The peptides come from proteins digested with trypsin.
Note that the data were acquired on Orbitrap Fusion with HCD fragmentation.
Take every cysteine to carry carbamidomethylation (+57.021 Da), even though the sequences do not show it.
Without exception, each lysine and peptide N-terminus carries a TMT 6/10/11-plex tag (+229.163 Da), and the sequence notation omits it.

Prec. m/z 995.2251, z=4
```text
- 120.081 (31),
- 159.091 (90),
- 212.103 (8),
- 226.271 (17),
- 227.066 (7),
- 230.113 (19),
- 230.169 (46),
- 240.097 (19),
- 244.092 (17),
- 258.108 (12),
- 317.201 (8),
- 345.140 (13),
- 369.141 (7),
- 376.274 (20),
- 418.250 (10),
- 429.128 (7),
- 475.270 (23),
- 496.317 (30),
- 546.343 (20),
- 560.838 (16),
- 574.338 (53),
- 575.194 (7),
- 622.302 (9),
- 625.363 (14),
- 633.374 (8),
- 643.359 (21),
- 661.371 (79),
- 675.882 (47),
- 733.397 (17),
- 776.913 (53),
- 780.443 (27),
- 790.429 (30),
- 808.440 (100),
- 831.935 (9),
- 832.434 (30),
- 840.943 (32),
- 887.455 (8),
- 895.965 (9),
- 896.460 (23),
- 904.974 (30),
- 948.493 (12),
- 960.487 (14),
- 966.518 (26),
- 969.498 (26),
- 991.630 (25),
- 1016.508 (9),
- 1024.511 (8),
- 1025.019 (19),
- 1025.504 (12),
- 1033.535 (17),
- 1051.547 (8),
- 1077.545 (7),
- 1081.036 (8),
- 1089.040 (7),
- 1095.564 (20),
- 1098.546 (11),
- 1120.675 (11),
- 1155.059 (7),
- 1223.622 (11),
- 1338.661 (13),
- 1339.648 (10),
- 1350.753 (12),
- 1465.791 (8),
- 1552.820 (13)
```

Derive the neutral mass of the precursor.
3976.871 Da [(m/z − 1.00728) × 4].

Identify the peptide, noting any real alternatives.
STGVSFWTQDSDENEQEQQSDTEEGSNKK
Match confidence: 0.99

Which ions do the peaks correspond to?
m/z 808.440: b6
m/z 159.091: imm W
m/z 661.371: b5
m/z 776.913: y10(2+)
m/z 574.338: b4
m/z 675.882: y8(2+)
m/z 230.169: tag ion
m/z 840.943: y11(2+)
m/z 120.081: imm F
m/z 904.974: y12(2+)
m/z 496.317: y5(2+)
m/z 832.434: y11-NH3(2+)
m/z 790.429: b6-H2O
m/z 780.443: a6
m/z 969.498: y13(2+)
m/z 991.630: y5
m/z 896.460: y12-NH3(2+)
m/z 475.270: b3
m/z 643.359: b5-H2O
m/z 376.274: y1
m/z 546.343: a4
m/z 1095.564: b8
m/z 230.113: int TQ
m/z 240.097: int EQ-H2O
m/z 1025.019: y14-NH3(2+)
m/z 244.092: int QD
m/z 733.397: y9(2+)
m/z 1033.535: y14(2+)
m/z 560.838: y6(2+)
m/z 625.363: y7(2+)
m/z 960.487: y13-H2O(2+)
m/z 345.140: int TQD
m/z 1552.820: y10
m/z 1338.661: b10
m/z 258.108: int EQ
m/z 1350.753: y8
m/z 1223.622: b9
m/z 1120.675: y6
m/z 418.250: b2
m/z 895.965: y12-H2O(2+)
m/z 831.935: y11-H2O(2+)
m/z 317.201: b1
m/z 212.103: int TQ-H2O
m/z 1024.511: y14-H2O(2+)
m/z 633.374: a5
m/z 1465.791: y9
m/z 1077.545: b8-H2O
m/z 1155.059: y16(2+)
m/z 1089.040: y15-H2O(2+)

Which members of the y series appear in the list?
y1, y5, y6, y7, y8, y9, y10, y11, y12, y13, y14 and y16.

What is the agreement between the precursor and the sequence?
Taking 995.2236 as the calculated m/z, the error equals +1.5 ppm.

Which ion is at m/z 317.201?
The signal at m/z 317.201 corresponds to b1, namely the first residue (S), charge 1+.

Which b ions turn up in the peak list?
b1, b2, b3, b4, b5, b6, b8, b9 and b10.